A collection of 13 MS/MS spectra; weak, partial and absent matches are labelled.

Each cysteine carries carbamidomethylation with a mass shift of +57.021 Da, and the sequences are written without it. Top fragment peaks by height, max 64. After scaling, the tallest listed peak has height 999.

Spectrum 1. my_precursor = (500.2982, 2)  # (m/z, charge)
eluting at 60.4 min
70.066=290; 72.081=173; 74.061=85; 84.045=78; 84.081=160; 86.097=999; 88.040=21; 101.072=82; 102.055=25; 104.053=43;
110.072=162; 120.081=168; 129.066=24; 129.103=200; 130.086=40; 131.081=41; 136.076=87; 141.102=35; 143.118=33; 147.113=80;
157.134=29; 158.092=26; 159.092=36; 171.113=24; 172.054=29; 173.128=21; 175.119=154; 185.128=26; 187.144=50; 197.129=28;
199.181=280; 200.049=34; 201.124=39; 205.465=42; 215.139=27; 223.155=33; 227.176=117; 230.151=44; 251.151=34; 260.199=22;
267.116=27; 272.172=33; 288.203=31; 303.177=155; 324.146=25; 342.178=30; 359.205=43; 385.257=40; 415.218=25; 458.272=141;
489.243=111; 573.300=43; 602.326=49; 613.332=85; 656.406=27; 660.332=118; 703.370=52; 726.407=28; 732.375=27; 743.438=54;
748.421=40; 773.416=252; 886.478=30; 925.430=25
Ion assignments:
70.066 → Imm-P
72.081 → Imm-V
86.097 → Imm-L/I
88.040 → Imm-D
158.092 → y1-17
173.128 → IS-28 internal
175.119 → y1
197.129 → VP internal
199.181 → a2
201.124 → IS internal
227.176 → b2
342.178 → y3-17
359.205 → y3
415.218 → ISDV internal
458.272 → y4
573.300 → y5
660.332 → y6
773.416 → y7
Peptide: IIISDVPSR (0.95)
Theoretical neutral mass: 998.5760 Da
Species: Homo sapiens

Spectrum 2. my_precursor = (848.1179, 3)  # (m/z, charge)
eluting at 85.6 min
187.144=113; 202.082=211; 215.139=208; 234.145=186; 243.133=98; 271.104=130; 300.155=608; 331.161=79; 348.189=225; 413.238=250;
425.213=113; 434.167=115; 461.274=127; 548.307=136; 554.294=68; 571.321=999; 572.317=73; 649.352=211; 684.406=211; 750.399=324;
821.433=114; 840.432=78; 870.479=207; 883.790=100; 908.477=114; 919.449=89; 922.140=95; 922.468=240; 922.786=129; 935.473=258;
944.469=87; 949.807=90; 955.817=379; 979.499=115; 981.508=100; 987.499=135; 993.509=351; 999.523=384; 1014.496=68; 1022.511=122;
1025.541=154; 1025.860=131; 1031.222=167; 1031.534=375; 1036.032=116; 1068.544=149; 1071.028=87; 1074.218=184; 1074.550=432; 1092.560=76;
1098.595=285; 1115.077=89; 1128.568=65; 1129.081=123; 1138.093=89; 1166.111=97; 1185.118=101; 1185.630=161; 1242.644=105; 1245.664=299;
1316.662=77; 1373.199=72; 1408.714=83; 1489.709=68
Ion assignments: none made
Peptide: no confident match

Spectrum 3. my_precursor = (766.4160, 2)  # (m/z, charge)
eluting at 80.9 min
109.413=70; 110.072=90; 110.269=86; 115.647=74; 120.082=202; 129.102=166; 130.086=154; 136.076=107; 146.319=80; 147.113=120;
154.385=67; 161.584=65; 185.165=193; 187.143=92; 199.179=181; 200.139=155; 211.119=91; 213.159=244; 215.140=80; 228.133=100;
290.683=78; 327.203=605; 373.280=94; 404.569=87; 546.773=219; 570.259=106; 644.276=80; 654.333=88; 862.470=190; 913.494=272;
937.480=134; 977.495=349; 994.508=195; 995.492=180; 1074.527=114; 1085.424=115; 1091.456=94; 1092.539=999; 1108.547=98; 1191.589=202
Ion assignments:
129.102 → y1-18
130.086 → y1-17
136.076 → Imm-Y
147.113 → y1
185.165 → a2
187.143 → TI-28 internal
200.139 → LN-28 internal
213.159 → b2
215.140 → TI internal
228.133 → LN internal
327.203 → b3
546.773 → y9^2
570.259 → y4
654.333 → PPNTIM internal
995.492 → y8
1074.527 → y9-18
1092.539 → y9
Peptide: VLNLPPNTIMEYK (0.95)
Theoretical neutral mass: 1530.8116 Da
Species: Homo sapiens

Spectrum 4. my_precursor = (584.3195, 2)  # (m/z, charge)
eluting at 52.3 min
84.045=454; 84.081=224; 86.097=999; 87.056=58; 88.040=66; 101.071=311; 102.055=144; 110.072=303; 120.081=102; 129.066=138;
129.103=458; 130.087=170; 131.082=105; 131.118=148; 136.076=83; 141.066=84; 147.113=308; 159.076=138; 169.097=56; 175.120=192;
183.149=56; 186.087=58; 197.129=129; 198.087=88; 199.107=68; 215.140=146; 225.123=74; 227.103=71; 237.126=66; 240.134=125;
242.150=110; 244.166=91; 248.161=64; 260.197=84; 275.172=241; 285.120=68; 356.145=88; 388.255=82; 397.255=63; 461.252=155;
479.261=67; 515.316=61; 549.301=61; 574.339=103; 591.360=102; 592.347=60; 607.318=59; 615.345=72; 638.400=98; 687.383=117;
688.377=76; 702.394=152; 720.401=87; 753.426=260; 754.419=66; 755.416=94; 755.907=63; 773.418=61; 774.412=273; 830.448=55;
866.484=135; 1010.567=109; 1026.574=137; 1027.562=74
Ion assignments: none made
Peptide: no reliable match

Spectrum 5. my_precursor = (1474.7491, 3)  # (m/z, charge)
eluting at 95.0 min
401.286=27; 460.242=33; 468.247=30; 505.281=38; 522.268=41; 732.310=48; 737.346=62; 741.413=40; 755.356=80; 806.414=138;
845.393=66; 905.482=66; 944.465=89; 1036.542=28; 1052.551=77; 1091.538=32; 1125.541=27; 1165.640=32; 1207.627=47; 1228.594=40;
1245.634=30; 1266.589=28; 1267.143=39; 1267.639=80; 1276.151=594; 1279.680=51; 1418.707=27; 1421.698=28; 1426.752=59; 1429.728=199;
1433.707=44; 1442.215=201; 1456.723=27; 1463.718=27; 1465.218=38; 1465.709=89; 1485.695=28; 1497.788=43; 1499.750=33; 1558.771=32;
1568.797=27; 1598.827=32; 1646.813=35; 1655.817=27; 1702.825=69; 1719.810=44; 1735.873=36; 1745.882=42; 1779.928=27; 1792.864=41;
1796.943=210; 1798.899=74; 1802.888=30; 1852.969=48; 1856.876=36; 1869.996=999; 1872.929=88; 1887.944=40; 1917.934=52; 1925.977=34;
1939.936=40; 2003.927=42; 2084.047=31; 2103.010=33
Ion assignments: none made
Peptide: not identified

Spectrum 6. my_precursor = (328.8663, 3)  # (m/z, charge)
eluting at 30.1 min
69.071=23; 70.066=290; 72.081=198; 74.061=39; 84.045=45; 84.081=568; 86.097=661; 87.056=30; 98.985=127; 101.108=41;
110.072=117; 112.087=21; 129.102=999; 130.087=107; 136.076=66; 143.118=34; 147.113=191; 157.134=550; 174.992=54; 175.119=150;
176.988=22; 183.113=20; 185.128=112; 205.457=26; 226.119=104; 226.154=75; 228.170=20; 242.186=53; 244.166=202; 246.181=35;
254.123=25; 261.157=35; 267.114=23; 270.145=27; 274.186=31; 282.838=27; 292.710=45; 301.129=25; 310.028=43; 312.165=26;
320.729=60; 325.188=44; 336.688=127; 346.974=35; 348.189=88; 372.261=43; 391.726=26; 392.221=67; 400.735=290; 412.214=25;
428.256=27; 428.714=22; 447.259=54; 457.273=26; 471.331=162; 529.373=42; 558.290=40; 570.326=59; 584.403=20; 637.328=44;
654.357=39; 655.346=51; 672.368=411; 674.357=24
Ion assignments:
70.066 → Imm-P
72.081 → Imm-V
74.061 → y1^2
84.045 → Imm-E-18
84.081 → Imm-K-17
86.097 → Imm-L/I
101.108 → Imm-K
112.087 → Imm-R-17
129.102 → y1-18
130.087 → y1-17
147.113 → y1
226.154 → y2-18
244.166 → y2
292.710 → y5^2
372.261 → y3
471.331 → y4
Peptide: ERDLVKPK (0.75) or other (0.25)

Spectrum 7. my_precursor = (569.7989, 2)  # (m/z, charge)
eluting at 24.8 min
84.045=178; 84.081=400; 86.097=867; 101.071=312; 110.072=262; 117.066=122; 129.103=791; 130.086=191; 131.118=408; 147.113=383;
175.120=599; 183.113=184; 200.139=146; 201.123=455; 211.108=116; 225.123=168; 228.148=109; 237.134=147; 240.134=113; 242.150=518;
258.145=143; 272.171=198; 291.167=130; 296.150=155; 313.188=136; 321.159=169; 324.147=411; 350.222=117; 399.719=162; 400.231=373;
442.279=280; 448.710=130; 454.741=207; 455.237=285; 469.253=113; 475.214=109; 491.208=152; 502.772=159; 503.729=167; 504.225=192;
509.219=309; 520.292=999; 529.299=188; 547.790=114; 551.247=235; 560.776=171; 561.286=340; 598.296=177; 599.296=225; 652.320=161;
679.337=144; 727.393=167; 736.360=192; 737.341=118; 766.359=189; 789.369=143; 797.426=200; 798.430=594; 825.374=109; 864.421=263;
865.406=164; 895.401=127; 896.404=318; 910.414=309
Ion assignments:
84.045 → Imm-Q-17
84.081 → Imm-K-17
101.071 → Imm-Q
129.103 → y1-18
130.086 → y1-17
147.113 → y1
258.145 → y2-17
561.286 → parent-17^2
736.360 → b6
864.421 → b7
Peptide: TTDRYVQQK (0.60) or other (0.40)

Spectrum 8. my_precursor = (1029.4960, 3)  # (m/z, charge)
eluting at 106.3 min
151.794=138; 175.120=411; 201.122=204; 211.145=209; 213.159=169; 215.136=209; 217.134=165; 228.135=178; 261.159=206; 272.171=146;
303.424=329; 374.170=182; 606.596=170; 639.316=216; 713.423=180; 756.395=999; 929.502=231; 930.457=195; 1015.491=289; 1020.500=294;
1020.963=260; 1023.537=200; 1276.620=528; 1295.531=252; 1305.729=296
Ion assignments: none made
Peptide: no confident match

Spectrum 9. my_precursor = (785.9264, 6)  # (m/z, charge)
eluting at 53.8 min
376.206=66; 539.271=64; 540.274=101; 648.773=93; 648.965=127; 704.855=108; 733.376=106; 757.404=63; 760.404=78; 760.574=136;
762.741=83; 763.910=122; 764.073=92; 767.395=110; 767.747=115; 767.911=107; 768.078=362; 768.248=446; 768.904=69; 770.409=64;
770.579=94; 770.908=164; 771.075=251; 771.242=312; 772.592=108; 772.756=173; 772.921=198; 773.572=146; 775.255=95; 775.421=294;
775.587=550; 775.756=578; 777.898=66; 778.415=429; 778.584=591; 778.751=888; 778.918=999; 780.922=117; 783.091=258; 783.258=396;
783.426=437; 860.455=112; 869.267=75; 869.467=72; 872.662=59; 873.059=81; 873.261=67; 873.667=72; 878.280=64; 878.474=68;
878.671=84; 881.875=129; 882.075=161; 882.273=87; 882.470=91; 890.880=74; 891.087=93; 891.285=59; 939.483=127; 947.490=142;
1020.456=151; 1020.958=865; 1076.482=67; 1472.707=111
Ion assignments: none made
Peptide: none found

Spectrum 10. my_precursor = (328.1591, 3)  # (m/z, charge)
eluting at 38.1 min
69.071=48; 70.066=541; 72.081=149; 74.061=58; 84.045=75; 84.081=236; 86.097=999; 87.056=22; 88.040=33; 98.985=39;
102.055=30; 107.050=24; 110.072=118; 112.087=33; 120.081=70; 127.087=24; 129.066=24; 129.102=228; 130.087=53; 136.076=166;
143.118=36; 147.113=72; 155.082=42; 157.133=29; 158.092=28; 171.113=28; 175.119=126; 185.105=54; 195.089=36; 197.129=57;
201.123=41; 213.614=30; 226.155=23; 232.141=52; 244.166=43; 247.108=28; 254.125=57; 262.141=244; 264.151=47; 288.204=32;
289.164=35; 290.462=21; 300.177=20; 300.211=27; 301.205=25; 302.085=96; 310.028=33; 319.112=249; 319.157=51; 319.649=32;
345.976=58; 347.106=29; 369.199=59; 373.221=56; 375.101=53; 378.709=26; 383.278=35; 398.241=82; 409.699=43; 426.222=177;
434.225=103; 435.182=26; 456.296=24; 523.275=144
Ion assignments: none made
Peptide: no reliable match

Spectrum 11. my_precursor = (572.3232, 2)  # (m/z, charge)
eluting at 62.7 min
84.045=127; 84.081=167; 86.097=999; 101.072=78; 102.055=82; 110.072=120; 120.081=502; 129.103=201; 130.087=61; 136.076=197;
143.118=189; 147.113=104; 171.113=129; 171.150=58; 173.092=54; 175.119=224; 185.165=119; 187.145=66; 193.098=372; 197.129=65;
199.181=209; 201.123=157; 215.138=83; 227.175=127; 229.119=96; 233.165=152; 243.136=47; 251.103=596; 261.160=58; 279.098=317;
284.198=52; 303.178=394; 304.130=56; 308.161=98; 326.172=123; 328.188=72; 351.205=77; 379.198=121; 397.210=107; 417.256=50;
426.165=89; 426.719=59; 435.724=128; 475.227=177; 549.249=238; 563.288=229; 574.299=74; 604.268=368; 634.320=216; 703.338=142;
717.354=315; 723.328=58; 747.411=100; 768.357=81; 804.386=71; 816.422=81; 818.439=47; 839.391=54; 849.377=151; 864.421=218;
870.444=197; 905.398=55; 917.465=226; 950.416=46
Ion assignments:
84.045 → Imm-E-18
86.097 → Imm-L/I
101.072 → Imm-Q
102.055 → Imm-E
175.119 → y1
199.181 → a2
227.175 → b2
574.299 → y5
703.338 → y6
816.422 → y7
917.465 → y8
Peptide: LLTLEEAQAR (0.80) or other (0.20)

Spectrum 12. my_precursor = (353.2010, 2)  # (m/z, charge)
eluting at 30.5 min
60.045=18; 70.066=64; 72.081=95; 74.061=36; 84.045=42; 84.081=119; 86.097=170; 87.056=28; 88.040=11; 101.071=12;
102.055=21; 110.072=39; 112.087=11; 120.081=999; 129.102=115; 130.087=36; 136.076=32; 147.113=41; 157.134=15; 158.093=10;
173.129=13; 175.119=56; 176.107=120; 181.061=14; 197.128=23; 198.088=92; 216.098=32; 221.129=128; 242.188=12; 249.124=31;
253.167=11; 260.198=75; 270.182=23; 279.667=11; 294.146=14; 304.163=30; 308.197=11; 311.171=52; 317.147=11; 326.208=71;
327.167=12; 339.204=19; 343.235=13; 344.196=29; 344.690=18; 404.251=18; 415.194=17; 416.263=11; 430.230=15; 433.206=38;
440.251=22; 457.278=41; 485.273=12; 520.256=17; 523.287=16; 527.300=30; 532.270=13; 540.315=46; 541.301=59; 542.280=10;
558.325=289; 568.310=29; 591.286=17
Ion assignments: none made
Peptide: not identified

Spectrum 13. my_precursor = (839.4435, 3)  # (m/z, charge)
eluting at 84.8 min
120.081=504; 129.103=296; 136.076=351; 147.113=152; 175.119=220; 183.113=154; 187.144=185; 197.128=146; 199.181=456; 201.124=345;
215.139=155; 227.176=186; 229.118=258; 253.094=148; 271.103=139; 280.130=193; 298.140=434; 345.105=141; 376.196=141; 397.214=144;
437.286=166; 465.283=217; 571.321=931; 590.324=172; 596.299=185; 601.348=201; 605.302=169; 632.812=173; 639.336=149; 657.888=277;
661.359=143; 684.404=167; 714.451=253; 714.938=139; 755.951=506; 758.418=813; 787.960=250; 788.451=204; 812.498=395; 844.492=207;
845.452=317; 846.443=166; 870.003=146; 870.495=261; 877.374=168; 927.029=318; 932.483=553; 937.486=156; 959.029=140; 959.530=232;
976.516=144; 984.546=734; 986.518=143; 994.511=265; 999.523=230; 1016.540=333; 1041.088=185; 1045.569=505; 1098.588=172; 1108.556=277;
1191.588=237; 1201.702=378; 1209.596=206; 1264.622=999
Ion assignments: none made
Peptide: no reliable match

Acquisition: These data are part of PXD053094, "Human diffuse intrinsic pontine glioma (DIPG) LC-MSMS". Taxonomy: Homo sapiens. Proteolysis: trypsin. Instrument: Q Exactive HF; fragmentation: HCD.